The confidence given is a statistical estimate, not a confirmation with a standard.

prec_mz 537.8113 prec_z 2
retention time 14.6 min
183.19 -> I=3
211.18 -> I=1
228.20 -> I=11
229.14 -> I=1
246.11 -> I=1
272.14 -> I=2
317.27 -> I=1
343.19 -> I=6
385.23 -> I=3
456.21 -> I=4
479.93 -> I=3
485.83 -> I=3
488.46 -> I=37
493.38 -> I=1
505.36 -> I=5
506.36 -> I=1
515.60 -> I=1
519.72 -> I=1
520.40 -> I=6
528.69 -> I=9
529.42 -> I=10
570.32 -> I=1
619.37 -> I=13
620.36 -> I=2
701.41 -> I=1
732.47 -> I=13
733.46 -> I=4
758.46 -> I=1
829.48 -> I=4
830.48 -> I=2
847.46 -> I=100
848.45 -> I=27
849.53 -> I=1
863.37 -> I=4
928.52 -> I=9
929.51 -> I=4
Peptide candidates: {"VKDINSTAVK": 0.99}
Modifications: none; Calculated mass: 1073.6081 Da; Intensity explained: 84%; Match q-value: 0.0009; Precursor neutral mass: 1073.608 Da; Order not fixed by the main ion series: S6-T7, A8-V9
Peak assignments: b2-NH3 (211.18), b2 (228.20), y3 (317.27), b3 (343.19), b4 (456.21), y9(2+) (488.46), y5 (505.36), y5 iso1 (506.36), parent-H2O(2+) (528.69), b5 (570.32), y6 (619.37), y6 iso1 (620.36), y7 (732.47), y7 iso1 (733.46), b7 (758.46), y8 (847.46), y8 iso1 (848.45), b9 (928.52), b9 iso1 (929.51)

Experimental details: Sample conditions: run type: standard; material: synthetic tryptic peptide pool. Note that the data were acquired on Orbitrap Fusion ETD with CID fragmentation. Low-resolution MS/MS; allow 0.5 m/z on fragment masses. Origin: chemical peptide synthesis.